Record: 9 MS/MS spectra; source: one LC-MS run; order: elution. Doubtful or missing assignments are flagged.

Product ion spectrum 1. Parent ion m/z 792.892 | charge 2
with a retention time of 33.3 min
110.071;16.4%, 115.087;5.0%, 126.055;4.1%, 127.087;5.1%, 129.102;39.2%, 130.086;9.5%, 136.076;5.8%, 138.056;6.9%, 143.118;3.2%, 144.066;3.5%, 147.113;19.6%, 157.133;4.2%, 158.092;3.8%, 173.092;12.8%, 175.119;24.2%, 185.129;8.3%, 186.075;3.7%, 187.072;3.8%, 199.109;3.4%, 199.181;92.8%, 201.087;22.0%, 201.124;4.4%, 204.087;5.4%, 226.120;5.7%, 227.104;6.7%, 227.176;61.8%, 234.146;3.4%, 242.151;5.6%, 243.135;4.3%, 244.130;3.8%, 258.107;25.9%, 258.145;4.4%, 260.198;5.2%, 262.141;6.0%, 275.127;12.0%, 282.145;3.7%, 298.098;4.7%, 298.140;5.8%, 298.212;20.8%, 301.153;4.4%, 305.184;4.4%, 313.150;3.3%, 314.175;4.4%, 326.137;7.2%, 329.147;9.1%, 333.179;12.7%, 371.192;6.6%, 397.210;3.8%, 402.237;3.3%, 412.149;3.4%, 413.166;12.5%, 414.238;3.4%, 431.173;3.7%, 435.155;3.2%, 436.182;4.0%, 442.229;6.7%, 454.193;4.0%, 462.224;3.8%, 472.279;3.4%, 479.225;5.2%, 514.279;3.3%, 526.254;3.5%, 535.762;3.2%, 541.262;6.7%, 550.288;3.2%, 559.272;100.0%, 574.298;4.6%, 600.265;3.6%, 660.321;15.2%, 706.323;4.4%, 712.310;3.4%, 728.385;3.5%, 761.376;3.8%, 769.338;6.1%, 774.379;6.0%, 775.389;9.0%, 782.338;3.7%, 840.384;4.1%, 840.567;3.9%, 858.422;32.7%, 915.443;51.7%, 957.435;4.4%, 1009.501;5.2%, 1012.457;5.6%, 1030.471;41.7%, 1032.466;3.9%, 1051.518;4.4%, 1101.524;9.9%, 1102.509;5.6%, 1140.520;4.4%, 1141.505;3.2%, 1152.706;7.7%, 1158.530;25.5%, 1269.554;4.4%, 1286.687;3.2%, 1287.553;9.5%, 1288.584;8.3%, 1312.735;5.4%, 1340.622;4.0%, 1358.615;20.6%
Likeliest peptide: LLEAGDLEPEANDAK, probability 0.45
Assigned peaks: 129.10 = y1-18, 130.09 = y1-17, 147.11 = y1, 199.18 = a2, 201.12 = y2-17, 227.18 = b2, 258.11 = internal-EAG, 298.14 = internal-PEA, 314.18 = internal-LEA, 333.18 = y3, 371.19 = internal-LEAG, 1101.52 = y10, 1140.52 = y11-18, 1141.51 = y11-17, 1158.53 = y11, 1340.62 = y13-18, 1358.62 = y13

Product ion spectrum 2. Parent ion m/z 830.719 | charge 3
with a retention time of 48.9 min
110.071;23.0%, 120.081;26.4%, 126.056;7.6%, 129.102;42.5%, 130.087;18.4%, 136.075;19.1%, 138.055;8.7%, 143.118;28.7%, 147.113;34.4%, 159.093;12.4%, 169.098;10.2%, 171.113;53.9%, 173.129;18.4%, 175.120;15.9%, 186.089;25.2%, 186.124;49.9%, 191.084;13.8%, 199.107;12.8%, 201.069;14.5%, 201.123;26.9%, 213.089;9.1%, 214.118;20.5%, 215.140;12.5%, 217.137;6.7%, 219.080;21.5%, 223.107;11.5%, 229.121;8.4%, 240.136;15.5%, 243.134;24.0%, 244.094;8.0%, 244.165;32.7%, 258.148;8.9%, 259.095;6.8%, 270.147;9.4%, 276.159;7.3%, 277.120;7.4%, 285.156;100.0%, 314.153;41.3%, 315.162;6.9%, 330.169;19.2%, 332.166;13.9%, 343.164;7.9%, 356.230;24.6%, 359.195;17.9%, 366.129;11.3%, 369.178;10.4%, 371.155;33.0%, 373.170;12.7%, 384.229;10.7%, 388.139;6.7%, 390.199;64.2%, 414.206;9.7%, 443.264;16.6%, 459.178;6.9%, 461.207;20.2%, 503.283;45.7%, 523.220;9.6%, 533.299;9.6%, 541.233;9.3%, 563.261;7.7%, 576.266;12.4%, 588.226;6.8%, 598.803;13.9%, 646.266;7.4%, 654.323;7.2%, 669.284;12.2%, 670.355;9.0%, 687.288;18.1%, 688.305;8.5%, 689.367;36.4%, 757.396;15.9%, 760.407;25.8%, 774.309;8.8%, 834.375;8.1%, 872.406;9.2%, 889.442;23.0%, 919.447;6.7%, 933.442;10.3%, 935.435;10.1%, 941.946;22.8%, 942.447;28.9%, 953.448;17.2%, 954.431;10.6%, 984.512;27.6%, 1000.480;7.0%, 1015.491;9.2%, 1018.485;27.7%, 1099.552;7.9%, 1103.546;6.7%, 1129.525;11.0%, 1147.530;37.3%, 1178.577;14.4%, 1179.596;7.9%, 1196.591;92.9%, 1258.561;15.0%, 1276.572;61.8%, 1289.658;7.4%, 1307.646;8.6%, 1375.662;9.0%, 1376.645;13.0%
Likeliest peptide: no confident match

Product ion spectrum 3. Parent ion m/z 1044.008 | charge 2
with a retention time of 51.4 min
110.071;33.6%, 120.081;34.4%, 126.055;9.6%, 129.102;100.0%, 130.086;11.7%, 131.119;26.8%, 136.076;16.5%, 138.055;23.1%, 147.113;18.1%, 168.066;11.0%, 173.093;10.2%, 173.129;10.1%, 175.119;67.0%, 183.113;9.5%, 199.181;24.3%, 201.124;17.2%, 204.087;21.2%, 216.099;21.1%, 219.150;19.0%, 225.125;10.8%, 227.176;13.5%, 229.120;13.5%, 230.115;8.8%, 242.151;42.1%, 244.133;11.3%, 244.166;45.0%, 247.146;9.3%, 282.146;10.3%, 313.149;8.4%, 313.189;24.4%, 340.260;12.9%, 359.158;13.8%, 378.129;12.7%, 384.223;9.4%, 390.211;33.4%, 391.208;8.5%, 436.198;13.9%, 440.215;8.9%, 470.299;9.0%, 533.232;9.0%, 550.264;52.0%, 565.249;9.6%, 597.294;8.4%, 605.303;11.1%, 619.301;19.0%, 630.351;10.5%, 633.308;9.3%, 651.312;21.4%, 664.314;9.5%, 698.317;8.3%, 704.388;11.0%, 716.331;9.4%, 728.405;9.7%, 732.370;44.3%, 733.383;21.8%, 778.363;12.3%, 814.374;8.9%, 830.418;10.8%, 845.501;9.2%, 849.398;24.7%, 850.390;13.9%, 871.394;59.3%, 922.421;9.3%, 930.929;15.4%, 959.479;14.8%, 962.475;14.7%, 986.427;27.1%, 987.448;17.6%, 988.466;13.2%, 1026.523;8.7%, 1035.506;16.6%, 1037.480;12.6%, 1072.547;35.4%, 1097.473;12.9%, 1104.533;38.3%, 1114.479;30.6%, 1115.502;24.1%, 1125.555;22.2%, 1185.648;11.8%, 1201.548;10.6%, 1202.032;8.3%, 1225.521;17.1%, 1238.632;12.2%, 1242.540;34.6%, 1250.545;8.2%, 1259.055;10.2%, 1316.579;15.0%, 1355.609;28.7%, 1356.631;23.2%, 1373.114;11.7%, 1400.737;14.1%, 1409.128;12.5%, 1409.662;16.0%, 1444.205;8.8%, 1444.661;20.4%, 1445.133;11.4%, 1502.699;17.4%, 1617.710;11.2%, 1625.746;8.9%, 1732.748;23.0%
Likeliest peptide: none found

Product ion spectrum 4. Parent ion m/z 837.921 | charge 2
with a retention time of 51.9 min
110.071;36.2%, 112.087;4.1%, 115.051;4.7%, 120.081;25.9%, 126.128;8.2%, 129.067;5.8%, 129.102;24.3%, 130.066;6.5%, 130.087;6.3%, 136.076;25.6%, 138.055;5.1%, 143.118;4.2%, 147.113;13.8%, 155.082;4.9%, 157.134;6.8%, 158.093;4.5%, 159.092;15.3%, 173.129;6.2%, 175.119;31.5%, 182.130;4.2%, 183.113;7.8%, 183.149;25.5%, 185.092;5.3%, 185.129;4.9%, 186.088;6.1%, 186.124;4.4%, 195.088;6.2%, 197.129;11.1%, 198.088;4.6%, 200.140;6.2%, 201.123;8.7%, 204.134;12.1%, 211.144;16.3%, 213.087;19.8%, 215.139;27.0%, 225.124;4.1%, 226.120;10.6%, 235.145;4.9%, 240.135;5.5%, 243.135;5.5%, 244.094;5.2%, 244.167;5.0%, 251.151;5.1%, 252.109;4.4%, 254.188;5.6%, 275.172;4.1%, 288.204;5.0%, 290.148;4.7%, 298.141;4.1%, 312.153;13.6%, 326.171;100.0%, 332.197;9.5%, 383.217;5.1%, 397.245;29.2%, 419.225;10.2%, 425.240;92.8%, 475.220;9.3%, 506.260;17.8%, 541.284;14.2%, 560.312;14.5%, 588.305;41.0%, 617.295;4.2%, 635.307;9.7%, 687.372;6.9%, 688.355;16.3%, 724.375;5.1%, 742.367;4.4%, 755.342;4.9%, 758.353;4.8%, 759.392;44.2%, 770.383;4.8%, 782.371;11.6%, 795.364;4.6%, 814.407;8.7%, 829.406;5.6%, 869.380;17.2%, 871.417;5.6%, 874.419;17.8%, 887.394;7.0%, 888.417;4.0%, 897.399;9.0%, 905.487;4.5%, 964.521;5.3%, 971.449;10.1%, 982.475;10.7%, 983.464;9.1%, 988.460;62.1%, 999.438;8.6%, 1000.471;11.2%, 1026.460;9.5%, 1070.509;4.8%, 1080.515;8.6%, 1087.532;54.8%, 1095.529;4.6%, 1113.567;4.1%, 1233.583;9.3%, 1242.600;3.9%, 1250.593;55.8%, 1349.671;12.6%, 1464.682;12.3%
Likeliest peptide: not identified

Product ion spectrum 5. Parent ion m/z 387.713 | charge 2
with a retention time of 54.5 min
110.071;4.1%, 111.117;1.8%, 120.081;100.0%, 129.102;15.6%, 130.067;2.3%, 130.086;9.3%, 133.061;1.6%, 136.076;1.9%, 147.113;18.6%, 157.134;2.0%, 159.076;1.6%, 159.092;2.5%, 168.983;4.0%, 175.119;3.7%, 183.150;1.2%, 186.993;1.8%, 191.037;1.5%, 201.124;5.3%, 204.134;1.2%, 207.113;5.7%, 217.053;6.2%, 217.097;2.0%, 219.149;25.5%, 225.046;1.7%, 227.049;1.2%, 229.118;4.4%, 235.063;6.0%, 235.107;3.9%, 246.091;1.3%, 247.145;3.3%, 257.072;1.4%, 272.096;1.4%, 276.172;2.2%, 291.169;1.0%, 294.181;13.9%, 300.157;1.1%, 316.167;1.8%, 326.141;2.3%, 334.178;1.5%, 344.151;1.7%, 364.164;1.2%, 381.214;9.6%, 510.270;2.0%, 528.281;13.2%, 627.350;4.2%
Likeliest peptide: DLADRGK, probability 0.30
Assigned peaks: 129.10 = y1-18, 130.09 = y1-17, 147.11 = y1, 201.12 = a2, 204.13 = y2, 229.12 = b2, 300.16 = b3, 528.28 = y5-18

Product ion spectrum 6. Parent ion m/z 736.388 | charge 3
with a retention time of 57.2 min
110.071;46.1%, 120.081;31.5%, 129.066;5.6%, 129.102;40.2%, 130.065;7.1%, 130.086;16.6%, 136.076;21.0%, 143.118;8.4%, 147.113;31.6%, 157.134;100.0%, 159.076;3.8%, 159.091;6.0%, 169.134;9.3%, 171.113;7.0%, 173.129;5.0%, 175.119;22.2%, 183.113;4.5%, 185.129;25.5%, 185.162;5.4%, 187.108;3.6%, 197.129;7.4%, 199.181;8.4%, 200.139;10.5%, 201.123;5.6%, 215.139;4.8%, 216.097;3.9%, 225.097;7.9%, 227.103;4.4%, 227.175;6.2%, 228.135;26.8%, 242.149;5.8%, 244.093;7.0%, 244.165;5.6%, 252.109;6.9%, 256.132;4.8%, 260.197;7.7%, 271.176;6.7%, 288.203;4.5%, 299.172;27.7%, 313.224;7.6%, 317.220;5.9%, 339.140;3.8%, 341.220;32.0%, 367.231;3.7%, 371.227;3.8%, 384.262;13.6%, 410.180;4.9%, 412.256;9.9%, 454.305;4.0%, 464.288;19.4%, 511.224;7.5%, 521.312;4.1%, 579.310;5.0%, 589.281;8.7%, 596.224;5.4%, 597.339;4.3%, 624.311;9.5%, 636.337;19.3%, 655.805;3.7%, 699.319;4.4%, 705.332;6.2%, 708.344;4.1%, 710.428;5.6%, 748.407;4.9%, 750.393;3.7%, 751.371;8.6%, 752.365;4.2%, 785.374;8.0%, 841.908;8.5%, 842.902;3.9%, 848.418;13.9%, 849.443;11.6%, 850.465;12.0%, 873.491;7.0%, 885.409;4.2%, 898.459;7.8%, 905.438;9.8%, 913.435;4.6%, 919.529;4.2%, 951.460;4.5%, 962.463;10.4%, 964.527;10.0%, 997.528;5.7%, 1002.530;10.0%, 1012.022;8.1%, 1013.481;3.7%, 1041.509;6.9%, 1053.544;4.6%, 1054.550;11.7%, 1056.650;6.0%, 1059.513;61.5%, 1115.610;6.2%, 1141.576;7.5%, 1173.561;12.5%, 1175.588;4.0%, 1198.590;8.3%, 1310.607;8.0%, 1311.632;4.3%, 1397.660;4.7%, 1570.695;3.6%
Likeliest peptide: NLALLVGWEQQGGEGPAALGAR, probability 0.40
Assigned peaks: 159.09 = immonium W, 175.12 = y1, 200.14 = a2, 228.14 = b2, 271.18 = a3, 299.17 = b3, 384.26 = a4, 412.26 = b4

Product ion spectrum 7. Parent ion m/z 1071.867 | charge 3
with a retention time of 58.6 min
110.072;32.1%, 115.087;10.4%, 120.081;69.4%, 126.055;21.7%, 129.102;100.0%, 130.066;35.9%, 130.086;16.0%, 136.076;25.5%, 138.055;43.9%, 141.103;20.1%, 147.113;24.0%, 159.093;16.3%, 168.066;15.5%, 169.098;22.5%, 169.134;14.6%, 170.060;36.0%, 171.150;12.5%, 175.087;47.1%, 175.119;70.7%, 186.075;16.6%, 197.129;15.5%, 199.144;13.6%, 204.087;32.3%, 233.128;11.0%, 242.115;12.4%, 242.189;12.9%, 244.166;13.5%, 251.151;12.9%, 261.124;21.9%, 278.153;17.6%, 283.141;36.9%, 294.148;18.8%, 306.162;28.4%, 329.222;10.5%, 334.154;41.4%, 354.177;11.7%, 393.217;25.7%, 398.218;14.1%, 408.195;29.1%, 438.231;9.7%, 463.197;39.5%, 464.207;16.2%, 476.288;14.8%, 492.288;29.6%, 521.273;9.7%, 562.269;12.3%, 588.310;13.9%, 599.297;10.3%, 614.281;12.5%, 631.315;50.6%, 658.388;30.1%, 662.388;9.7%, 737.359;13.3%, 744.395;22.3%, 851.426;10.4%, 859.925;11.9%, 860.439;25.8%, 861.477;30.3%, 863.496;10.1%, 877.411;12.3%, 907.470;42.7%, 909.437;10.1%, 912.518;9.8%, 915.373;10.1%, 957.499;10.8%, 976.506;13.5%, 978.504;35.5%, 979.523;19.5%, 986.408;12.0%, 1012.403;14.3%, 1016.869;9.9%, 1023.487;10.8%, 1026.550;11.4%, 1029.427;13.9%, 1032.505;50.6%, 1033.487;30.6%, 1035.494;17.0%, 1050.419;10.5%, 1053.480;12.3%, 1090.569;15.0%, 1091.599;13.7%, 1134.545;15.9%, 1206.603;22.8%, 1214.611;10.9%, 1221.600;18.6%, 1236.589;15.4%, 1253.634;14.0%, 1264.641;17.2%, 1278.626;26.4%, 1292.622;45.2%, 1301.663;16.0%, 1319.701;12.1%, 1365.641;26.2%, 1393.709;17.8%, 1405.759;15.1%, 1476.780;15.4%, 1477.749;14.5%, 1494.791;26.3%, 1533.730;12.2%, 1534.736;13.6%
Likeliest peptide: no reliable match

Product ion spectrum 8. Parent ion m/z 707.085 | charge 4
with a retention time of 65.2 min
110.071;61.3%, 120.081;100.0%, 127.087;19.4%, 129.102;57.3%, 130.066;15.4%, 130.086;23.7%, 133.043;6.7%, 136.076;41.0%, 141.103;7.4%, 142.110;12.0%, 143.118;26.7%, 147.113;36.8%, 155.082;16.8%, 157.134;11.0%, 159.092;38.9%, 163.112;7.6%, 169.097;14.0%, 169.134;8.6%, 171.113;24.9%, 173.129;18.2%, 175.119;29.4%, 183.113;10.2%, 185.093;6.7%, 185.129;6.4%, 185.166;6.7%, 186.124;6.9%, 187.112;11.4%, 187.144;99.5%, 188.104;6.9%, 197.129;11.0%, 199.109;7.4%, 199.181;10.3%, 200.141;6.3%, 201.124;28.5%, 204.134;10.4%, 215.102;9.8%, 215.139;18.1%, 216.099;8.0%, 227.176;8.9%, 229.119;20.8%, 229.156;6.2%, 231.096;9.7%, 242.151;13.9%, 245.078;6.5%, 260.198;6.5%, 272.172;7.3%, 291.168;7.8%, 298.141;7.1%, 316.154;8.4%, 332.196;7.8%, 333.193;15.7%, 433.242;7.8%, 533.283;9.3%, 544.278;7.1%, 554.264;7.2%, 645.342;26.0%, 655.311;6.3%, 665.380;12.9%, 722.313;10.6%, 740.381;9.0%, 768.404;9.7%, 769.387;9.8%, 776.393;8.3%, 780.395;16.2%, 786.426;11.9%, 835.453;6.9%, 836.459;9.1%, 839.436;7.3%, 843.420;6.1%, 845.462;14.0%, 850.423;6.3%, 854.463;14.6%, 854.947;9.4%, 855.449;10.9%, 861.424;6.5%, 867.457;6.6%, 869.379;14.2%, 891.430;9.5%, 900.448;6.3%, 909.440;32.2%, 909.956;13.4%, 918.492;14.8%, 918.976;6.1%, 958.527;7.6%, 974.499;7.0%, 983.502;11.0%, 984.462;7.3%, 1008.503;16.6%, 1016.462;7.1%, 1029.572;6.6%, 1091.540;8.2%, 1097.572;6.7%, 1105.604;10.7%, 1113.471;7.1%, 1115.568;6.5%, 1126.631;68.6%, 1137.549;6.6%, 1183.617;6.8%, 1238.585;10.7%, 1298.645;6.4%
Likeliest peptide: none found

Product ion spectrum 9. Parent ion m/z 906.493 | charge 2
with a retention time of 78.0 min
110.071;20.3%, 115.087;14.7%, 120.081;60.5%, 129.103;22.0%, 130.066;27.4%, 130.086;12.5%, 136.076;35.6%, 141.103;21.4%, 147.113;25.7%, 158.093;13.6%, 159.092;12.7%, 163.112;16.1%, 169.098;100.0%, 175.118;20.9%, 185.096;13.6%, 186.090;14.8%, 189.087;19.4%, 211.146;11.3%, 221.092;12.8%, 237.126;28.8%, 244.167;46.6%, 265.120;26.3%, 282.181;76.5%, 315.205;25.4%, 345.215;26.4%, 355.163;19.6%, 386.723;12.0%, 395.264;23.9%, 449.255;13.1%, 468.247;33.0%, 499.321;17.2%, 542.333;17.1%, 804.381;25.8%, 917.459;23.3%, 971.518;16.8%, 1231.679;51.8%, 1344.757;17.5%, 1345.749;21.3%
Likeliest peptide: unidentified

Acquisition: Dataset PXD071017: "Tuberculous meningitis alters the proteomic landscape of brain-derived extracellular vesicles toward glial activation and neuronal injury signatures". Organism of origin: Oryctolagus cuniculus. The peptides result from digestion with trypsin. Run on Orbitrap Exploris 240.